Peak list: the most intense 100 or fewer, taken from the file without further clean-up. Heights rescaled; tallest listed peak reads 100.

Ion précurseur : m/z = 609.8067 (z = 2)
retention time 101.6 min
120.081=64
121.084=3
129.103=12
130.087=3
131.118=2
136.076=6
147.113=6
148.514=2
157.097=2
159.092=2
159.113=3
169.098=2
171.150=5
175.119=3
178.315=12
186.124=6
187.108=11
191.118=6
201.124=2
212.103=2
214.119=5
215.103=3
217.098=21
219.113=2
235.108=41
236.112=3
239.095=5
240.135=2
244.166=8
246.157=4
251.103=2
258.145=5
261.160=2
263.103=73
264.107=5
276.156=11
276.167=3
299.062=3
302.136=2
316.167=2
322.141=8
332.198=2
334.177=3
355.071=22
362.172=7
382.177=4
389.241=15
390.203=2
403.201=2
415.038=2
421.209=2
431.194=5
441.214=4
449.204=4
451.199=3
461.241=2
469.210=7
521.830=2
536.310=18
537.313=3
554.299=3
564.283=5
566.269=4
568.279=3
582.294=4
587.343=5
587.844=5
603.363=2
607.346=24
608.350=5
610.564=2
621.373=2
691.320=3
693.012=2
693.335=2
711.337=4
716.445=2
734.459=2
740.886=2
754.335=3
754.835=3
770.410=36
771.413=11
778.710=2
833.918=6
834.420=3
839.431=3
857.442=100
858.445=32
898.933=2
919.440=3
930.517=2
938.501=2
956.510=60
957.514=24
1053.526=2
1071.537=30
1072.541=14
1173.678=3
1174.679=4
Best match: FDVSYAFLEK
Conf.: 99%
Alternative assignments: none close
Modifications: none
Chemical formula: C59H83N11O17
Monoisotopic mass: 1217.5968 Da
Mass error: +1.6 ppm
Intensity explained: 77%
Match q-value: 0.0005
Order taken from the database: none
Peak assignments: F immonium (120.081), F immonium iso1 (121.084), y1-H2O (129.103), y1-NH3 (130.087), Y immonium (136.076), y1 (147.113), int VS-CO (159.113), int VS-H2O (169.098), int VS (187.108), int AF-CO (191.118), int DV (215.103), int AF (219.113), a2 (235.108), a2 iso1 (236.112), int SY (251.103), y2-H2O (258.145), int FL (261.160), b2 (263.103), b2 iso1 (264.107), y2 (276.156), int DVS (302.136), int SYA (322.141), int AFL (332.198), a3 (334.177), b3 (362.172), int YAF (382.177), y3 (389.241), int FLE (390.203), a4 (421.209), b4-H2O (431.194), b4 (449.204), int AFLE (461.241), int SYAF (469.210), y4 (536.310), y4 iso1 (537.313), y5 (607.346), y5 iso1 (608.350), y6 (770.410), y6 iso1 (771.413), y7-H2O (839.431), y7 (857.442), y7 iso1 (858.445), y8-H2O (938.501), y8 (956.510), y8 iso1 (957.514), y9-H2O (1053.526), y9 (1071.537), y9 iso1 (1072.541)

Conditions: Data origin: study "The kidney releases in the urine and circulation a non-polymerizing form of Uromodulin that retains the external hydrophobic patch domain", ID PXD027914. Derived from Homo sapiens. Experimental condition: method: Orbitrap Fusion Lumos, trypsin digest, EThcD. Digestion protease: trypsin. The method of fragmentation was HCD.